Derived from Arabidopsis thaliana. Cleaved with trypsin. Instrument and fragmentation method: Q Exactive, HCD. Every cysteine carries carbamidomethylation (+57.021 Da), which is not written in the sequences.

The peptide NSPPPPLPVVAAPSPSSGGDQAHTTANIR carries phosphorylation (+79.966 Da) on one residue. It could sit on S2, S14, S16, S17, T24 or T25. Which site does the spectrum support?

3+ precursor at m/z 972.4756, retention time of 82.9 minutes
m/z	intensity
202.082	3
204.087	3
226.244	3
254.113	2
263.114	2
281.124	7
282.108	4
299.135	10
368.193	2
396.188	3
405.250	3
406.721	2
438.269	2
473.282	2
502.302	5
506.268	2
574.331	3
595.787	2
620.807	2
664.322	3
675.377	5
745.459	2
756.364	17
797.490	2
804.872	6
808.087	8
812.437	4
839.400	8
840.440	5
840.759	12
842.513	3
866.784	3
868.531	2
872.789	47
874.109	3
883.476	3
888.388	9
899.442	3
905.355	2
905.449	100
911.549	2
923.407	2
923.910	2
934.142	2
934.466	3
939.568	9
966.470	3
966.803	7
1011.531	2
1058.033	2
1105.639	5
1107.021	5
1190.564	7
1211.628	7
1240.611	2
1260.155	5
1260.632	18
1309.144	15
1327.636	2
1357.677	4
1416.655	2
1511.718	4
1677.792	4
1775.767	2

With the modification at S14, the peptide reads NSPPPPLPVVAAPS(ph)PSSGGDQAHTTANIR. The observation of y15^2 at 756.364 and y15 at 1511.718 is consistent with S14 and inconsistent with S16. S14, not S17, is consistent with y13^2 at 664.322, y15^2 at 756.364 and y15 at 1511.718. For y6 at 675.377, y15^2 at 756.364 and y7 at 812.437, S14 gives a match and placement on T24 gives none.

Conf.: almost certain
Peak labels:
202.08: b2
281.12: b3-H2O
282.11: b3-NH3
299.14: b3
368.19: a4
396.19: b4
405.25: int(PPPL)
406.72: y7^2
438.27: int(PVVAA)
473.28: y4
502.30: int(PPPPL)
506.27: y9^2
574.33: y5
620.81: y12^2
664.32: y13^2
675.38: y6
756.36: y15^2
812.44: y7
839.40: y17-H3PO4^2
883.48: y8
888.39: y17^2
905.45: y27^3
923.91: y18^2
966.47: parent-H2O^3
966.80: parent-NH3^3
1011.53: y9
1058.03: y22-H3PO4^2
1107.02: y22^2
1211.63: y25-H3PO4^2
1240.61: y12
1260.16: y26-H3PO4^2
1309.14: y26^2
1327.64: y13
1357.68: y27^2
1511.72: y15
1677.79: y17-H3PO4
1775.77: y17